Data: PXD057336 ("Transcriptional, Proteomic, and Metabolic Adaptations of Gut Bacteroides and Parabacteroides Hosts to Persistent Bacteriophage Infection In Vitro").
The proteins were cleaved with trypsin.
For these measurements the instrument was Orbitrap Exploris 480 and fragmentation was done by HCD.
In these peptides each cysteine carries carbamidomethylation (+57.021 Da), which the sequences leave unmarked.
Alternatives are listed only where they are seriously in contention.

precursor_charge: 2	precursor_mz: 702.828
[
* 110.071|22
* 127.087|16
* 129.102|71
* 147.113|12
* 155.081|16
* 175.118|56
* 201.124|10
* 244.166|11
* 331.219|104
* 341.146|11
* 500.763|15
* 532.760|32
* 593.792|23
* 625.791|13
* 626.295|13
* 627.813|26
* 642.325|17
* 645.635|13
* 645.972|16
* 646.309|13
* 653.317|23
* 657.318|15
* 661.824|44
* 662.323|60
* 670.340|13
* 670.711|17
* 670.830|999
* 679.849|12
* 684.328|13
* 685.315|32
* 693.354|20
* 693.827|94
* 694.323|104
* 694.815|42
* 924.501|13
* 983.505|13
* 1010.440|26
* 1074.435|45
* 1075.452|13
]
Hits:
1. GPGETQLEM[Oxidation]DRR: probable
Chemical formula: C55H93N19O22S | Explained intensity: 74% | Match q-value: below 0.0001 | Observed mass: 1403.641 Da | Order not shown by the fragments: G1-P2, G3-E4, T5-D10
Marked peaks:
[
* 110.071|22 <n/a>
* 127.087|16 <a2>
* 129.102|71 <n/a>
* 147.113|12 <n/a>
* 155.081|16 <b2>
* 175.118|56 <y1>
* 201.124|10 <n/a>
* 244.166|11 <n/a>
* 331.219|104 <y2>
* 341.146|11 <b4>
* 500.763|15 <y8-CH4SO++>
* 532.760|32 <y8++>
* 593.792|23 <y10-CH4SO++>
* 625.791|13 <y10++>
* 626.295|13 <y10++ M+1>
* 627.813|26 <n/a>
* 642.325|17 <n/a>
* 645.635|13 <n/a>
* 645.972|16 <n/a>
* 646.309|13 <n/a>
* 653.317|23 <n/a>
* 657.318|15 <n/a>
* 661.824|44 <n/a>
* 662.323|60 <n/a>
* 670.340|13 <n/a>
* 670.711|17 <n/a>
* 670.830|999 <precursor-CH4SO++>
* 679.849|12 <n/a>
* 684.328|13 <n/a>
* 685.315|32 <n/a>
* 693.354|20 <n/a>
* 693.827|94 <precursor-H2O++>
* 694.323|104 <precursor-H2O++ M+1>
* 694.815|42 <n/a>
* 924.501|13 <n/a>
* 983.505|13 <n/a>
* 1010.440|26 <b10-CH4SO>
* 1074.435|45 <b10>
* 1075.452|13 <n/a>
]